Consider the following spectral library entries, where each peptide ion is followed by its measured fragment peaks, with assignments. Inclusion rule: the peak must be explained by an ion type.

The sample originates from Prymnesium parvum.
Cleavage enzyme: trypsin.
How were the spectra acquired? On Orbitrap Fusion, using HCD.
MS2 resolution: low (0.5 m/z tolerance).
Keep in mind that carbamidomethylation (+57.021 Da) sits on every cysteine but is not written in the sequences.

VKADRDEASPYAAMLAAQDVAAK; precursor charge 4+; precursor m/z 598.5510
147.14 = 383 [y1],
201.14 = 271 [y2-NH3],
218.19 = 204 [y2],
272.19 = 325 [y3-NH3],
282.25 = 194 [b3-NH3],
289.22 = 495 [y3],
388.31 = 210 [y4],
503.26 = 289 [y5],
616.86 = 217 [b11²⁺],
631.38 = 471 [y6],
652.35 = 463 [b12²⁺],
687.85 = 473 [b13²⁺],
702.42 = 886 [y7],
703.45 = 365 [y7 13C],
753.80 = 310 [y15²⁺ or b14²⁺],
773.48 = 999 [y8],
774.42 = 618 [y8 13C],
886.45 = 448 [y9],
887.36 = 250 [y9 13C]
Probability: 99%

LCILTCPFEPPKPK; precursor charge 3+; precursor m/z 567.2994
147.18 = 247 [y1],
226.16 = 691 [y2-H2O],
244.16 = 794 [y2],
246.13 = 824 [a2],
274.08 = 999 [b2],
372.17 = 290 [y3],
387.13 = 547 [b3],
469.25 = 384 [y4],
470.35 = 414 [y8²⁺],
550.39 = 184 [y9²⁺],
939.58 = 556 [y8]
Probability: 99%

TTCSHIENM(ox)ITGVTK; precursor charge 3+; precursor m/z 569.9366
147.18 = 315 [y1],
175.16 = 999 [a2],
203.18 = 359 [b2],
230.12 = 184 [y2-H2O],
248.18 = 493 [y2],
404.24 = 257 [y4],
505.28 = 613 [y5],
587.38 = 169 [b5],
618.41 = 479 [y6],
753.37 = 250 [y13²⁺],
765.42 = 260 [y7],
803.92 = 163 [y14²⁺],
879.50 = 176 [y8],
1008.49 = 165 [y9]
Probability: 99%